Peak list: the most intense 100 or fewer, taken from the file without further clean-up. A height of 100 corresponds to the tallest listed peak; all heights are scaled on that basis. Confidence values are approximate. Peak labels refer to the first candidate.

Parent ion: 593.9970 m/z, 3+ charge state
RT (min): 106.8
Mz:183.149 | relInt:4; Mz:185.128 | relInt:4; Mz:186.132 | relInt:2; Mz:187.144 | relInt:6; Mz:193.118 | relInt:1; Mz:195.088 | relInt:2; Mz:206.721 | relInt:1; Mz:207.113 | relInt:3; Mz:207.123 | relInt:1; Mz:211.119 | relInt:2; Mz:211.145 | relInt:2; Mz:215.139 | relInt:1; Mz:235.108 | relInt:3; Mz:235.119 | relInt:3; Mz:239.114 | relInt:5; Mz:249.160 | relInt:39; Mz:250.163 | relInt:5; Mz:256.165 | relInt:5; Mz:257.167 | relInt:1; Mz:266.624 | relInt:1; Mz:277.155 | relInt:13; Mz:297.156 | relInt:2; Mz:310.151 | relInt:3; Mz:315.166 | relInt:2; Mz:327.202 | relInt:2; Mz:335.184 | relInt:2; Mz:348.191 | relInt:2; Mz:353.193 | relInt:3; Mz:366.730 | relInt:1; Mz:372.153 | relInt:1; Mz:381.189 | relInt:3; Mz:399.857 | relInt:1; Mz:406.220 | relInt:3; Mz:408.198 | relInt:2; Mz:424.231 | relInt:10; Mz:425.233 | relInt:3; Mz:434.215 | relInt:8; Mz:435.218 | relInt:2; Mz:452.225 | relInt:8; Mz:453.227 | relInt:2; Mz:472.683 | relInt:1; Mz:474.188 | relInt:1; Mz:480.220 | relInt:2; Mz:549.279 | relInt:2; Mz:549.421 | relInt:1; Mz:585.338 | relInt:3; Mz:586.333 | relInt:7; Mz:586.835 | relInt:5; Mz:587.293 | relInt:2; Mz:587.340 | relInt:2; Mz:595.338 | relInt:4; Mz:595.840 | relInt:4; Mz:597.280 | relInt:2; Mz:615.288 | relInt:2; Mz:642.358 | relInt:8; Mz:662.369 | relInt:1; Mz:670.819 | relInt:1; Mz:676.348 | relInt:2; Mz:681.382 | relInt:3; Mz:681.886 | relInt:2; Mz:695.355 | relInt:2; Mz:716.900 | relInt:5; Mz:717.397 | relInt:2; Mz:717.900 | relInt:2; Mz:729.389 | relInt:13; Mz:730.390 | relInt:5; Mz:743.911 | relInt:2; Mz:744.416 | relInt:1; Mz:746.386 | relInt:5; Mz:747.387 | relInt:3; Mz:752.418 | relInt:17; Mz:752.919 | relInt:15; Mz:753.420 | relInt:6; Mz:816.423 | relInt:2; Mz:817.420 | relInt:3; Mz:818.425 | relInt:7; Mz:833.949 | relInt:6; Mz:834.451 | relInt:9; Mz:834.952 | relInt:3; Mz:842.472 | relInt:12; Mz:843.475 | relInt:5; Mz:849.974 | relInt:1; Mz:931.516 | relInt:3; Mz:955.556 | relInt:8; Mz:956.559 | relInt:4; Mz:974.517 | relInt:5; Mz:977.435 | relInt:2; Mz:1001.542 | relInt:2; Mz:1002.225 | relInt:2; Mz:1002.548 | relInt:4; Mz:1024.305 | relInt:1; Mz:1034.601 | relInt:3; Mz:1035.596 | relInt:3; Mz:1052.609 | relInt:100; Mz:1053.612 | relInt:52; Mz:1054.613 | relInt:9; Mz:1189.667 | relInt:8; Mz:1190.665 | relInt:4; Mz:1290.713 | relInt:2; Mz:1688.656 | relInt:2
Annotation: 585.338 [y5]; 642.358 [y6 +G]; 729.389 [y7 +S]; 842.472 [y8 +L]; 955.556 [y9 +I]; 1052.609 [y10 +P]; 1189.667 [y11 +H]; 1290.713 [y12 +T]; 681.382 [y13²⁺ +A]; 716.900 [y14²⁺ +A]; 752.418 [y15²⁺ +A]; 833.949 [y16²⁺ +Y]; 277.155 [b2 +IY]; 348.191 [b3 +A]; 1034.601 [y10-H2O]; 586.333 [y11-H2O²⁺]; 743.911 [y15-NH3²⁺]; 249.160 [a2]; 183.149 [PI-CO internal]; 185.128 [AI internal]; 207.113 [YA-CO internal]; 207.123 [HP-CO internal]; 211.119 [TH-CO internal]; 211.145 [PI internal]; 235.108 [YA internal]; 235.119 [HP internal]; 239.114 [TH internal]; 310.151 [ATH internal]; 315.166 [AAAT internal]; 381.189 [AATH internal]; 250.163 [a2 13C]; 586.835 [y11-H2O²⁺ 13C]; 587.340 [y11-H2O²⁺ 13C2]; 681.886 [y13²⁺ 13C]; 717.397 [y14²⁺ 13C]; 717.900 [y14²⁺ 13C2]; 730.390 [y7 13C]; 744.416 [y15-NH3²⁺ 13C]; 752.919 [y15²⁺ 13C]; 753.420 [y15²⁺ 13C2]; 834.451 [y16²⁺ 13C]; 834.952 [y16²⁺ 13C2]; 843.475 [y8 13C]; 956.559 [y9 13C]; 1035.596 [y10-H2O 13C]; 1053.612 [y10 13C]; 1054.613 [y10 13C2]; 1190.665 [y11 13C]
Top candidate: IYAAATHPILSGPAIER
Estimated confidence: confident, 99%
PTMs: none | Molecular formula: C81H130N22O23 | Calculated mass: 1778.9679 Da | Error: +0.7 ppm | Backbone bonds with an ion: 12 of 16 | Source protein: Ribose-phosphate pyrophosphokinase (prs, Q8KCQ2) | Position in protein: 243-259 | Organism: Chlorobaculum tepidum | Order taken from the database: P13-R17

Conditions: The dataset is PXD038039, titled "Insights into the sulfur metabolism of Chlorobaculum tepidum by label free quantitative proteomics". Taxonomy: Chlorobaculum tepidum TLS. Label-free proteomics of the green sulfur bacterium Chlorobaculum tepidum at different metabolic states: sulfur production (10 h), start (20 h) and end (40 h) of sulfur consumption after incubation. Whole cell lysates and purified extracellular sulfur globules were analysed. Protease for the digest: trypsin. The fragments were produced by HCD.